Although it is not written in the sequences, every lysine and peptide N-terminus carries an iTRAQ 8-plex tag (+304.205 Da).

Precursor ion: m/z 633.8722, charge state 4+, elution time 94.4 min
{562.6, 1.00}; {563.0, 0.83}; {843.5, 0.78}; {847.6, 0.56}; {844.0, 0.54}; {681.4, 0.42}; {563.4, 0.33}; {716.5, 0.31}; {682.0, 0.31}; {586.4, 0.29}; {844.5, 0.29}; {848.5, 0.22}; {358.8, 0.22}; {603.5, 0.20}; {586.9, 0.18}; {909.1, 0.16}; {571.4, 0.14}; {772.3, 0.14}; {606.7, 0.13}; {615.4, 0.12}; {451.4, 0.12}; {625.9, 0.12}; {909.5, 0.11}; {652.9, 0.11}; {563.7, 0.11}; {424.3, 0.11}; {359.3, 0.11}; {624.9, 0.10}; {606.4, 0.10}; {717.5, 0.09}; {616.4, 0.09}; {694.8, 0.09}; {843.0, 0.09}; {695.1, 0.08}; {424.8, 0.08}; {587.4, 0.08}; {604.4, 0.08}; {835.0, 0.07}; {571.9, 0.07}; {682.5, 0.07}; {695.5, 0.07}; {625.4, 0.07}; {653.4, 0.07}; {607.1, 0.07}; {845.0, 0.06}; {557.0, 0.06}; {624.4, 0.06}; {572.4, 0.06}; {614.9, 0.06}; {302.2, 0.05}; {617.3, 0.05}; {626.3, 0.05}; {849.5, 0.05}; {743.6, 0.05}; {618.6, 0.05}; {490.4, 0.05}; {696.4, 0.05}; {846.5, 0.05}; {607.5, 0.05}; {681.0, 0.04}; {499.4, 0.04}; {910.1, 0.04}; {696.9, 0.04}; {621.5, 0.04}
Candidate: GQILMPNIGYGSNKK
Confidence in the match: confident
Alternative assignments: none
Chemical formula: C92[13C]21H190N29[15N]3O30S
Monoisotopic mass: 2531.4662 Da
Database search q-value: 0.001
Neutral mass: 2531.460 Da
Order not fixed by the main ion series: G1-Q2, P6-I8, G11-K14
Interpreted peaks: 451.4: y1, 490.4: b2, 563.0: y10^3, 571.4: y5^2, 586.4: b8^2 or b3-17, 603.5: b3, 604.4: b3+i, 614.9: b9^2, 652.9: y6^2, 681.4: y7^2, 716.5: b4, 717.5: b4+i, 843.5: y10^2, 847.6: b5, 848.5: b5+i, 909.1: y11^2

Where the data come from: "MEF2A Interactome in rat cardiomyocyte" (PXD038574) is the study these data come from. Source species: Rattus norvegicus. Affinity purification of Flag-tagged MEF2A from primary neonatal rat cardiomyocytes was used to define the MEF2A interactome. Sample conditions: strain: Sprague Dawley; material: primary neonatal cardiomyocytes; treatment: anti-Flag immunoprecipitation; medium: DMEM/F12 with 10% fetal bovine serum; mixed conditions: 3 Flag-MEF2A transfected and 3 non-transfected control IPs. The protease here was trypsin. The peptide ions were fragmented by CID; the mass spectrometer was Orbitrap Fusion. Fragment tolerance: 0.5 m/z.